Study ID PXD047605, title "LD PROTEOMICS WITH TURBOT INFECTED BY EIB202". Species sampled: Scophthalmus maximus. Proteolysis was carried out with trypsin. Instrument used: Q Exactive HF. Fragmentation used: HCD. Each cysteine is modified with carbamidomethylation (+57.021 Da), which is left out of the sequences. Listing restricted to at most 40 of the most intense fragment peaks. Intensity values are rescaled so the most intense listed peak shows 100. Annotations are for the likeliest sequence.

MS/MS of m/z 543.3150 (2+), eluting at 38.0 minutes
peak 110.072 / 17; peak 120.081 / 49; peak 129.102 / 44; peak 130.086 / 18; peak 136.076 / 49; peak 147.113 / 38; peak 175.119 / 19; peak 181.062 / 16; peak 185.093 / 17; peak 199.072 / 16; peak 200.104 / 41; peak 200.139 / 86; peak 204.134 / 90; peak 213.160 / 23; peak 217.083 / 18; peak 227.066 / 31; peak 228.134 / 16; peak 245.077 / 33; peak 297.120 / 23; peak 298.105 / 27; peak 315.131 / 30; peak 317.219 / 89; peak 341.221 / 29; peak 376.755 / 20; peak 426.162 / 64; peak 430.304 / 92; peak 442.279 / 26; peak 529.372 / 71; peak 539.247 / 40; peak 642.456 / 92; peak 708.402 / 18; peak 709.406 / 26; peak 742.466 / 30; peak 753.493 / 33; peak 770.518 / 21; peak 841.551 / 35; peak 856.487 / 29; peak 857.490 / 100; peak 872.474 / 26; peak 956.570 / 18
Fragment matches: 129.102 y1-H2O; 130.086 y1-NH3; 147.113 y1; 200.104 internal-AQ; 204.134 y2; 213.160 internal-LV; 217.083 a2; 227.066 b2-H2O; 245.077 b2; 298.105 b3-H2O; 315.131 internal-DAQ; 317.219 y3; 341.221 internal-QLV; 426.162 b4-H2O; 430.304 y4; 529.372 y5; 539.247 b5-H2O; 642.456 y6; 753.493 y7-NH3; 770.518 y7; 841.551 y8; 956.570 y9
Putative IDs:
1. EDAQLVILGK (confident)
Molecular formula: C48H84N12O16 | Error: +2.4 ppm | Explained intensity: 63% | Bond coverage: 9 of 9 | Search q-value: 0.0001